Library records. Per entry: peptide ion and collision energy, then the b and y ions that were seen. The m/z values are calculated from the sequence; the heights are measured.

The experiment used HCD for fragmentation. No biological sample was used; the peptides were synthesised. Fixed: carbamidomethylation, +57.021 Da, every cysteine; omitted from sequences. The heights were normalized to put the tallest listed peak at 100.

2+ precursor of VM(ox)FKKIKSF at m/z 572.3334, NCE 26
166.0863 87 y1+
247.1111 42 b2+
253.1183 98 y2+
381.2133 23 y3+
394.1795 10 b3+
446.2779 100 b7++
449.2815 19 y7++
489.7939 62 b8++
494.2973 9 y4+
522.7991 59 y8++
622.3923 18 y5+
650.3694 15 b5+
750.4872 20 y6+
763.4535 38 b6+
891.5485 26 b7+
897.5557 89 y7+

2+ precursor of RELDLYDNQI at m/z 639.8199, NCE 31
132.1019 6 y1+
260.1605 5 y2+
286.1510 3 b2+
374.2034 1 y3+
395.7083 2 b6++
399.2350 8 b3+
453.2218 2 b7++
510.2433 4 b8++
514.2620 60 b4+
574.2725 11 b9++
627.3461 100 b5+
790.4094 64 b6+
905.4363 62 b7+
1019.4792 26 b8+
1147.5378 10 b9+

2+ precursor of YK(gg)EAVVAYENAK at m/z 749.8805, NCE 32
147.1128 8 y1+
218.1499 9 y2+
332.1928 25 y3+
406.2085 24 b2+
461.2354 20 y4+
535.2511 25 b3+
606.2882 9 b4+
624.2988 26 y5+
668.3488 12 y11++
695.3359 51 y6+
705.3566 14 b5+
794.4043 60 y7+
804.4250 8 b6+
875.4622 9 b7+
893.4727 36 y8+
964.5098 58 y9+
1038.5255 4 b8+
1093.5524 100 y10+
1167.5681 2 b9+
1335.6903 2 y11+

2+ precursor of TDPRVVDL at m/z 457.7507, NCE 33
132.1019 17 y1+
217.0819 20 b2+
247.1288 14 y2+
349.7134 4 y6++
470.2358 2 b4+
569.3042 3 b5+
601.3668 4 y5+
668.3726 3 b6+
698.4196 100 y6+
783.3995 3 b7+

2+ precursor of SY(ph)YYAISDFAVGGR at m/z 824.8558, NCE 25
175.1190 2 y1+
232.1404 3 y2+
289.1619 20 y3+
331.0690 42 b2+
388.2303 8 y4+
459.2674 7 y5+
494.1323 49 b3+
606.3358 13 y6+
657.1956 21 b4+
721.3628 13 y7+
728.2327 29 b5+
808.3948 100 y8+
841.3168 10 b6+
921.4789 55 y9+
992.5160 60 y10+
1155.5793 29 y11+
1318.6426 20 y12+
1360.5497 1 b11+

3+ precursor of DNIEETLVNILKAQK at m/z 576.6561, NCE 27
147.1128 3 y1+
230.0771 62 b2+
275.1714 1 y2+
343.1612 11 b3+
346.2085 5 y3+
407.7609 2 y7++
457.2951 6 y8++
472.2038 3 b4+
474.3035 5 y4+
513.8372 7 y9++
564.3610 27 y10++
587.3875 7 y5+
628.8823 62 y11++
693.4036 100 y12++
700.4716 3 y6+
749.9456 54 y13++
814.5145 14 y7+
913.5829 7 y8+
1026.6670 2 y9+
1127.7147 2 y10+

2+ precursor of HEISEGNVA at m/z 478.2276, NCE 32
189.1234 7 y2+
267.1088 15 b2+
298.6374 2 b5++
327.1481 3 b6++
380.1928 16 b3+
433.7038 5 b8++
467.2249 10 b4+
596.2675 17 b5+
653.2889 28 b6+
767.3318 100 b7+
866.4003 2 b8+

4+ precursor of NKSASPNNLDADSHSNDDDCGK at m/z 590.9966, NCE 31
147.1128 5 y1+
204.1343 4 y2+
243.1452 7 b2+
293.1532 4 b6++
330.1772 4 b3+
350.1747 2 b7++
364.1649 14 y3+
401.2143 10 b4+
407.1961 7 b8++
463.7382 3 b9++
479.1919 7 y4+
488.2463 24 b5+
524.1934 9 y9++
567.7095 21 y10++
585.2991 3 b6+
594.2188 6 y5+
625.2229 20 y11++
660.7415 39 y12++
699.3420 11 b7+
709.2457 14 y6+
718.2549 100 y13++
774.7970 19 y14++
813.3849 21 b8+
823.2887 11 y7+
831.8185 12 y15++
888.8399 4 y16++
910.3207 19 y8+
1047.3796 3 y9+
1134.4116 2 y10+
1320.4757 2 y12+

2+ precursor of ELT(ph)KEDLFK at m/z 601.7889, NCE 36
147.1128 100 y1+
243.1339 6 b2+
294.1812 63 y2+
326.1711 3 y5++
390.2185 6 y6++
407.2653 33 y3+
424.1479 2 b3+
522.2922 23 y4+
651.3348 47 y5+
779.4298 27 y6+
796.3124 2 b6+

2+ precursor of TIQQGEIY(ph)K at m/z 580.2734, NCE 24
147.1128 3 y1+
215.1390 44 b2+
343.1976 21 b3+
390.1425 17 y2+
471.2562 8 b4+
473.2075 100 y7++
503.2265 15 y3+
528.2776 2 b5+
529.7495 11 y8++
632.2691 4 y4+
657.3203 2 b6+
689.2906 55 y5+
770.4043 1 b7+
817.3492 18 y6+
945.4077 39 y7+
1013.4340 1 b8+
1058.4918 1 y8+

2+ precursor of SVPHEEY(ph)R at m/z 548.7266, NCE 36
175.1190 3 y1+
187.1077 4 b2+
407.1500 100 y5++
418.1486 12 y2+
455.6764 84 y6++
547.1912 12 y3+
676.2338 29 y4+
813.2927 22 y5+
910.3455 26 y6+

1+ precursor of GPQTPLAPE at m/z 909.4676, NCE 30
155.0815 9 b2+
245.1132 100 y2+
283.1401 18 b3+
316.1503 38 y3+
384.1878 46 b4+
481.2405 5 b5+
526.2871 77 y5+
594.3246 13 b6+
627.3348 6 y6+
665.3617 87 b7+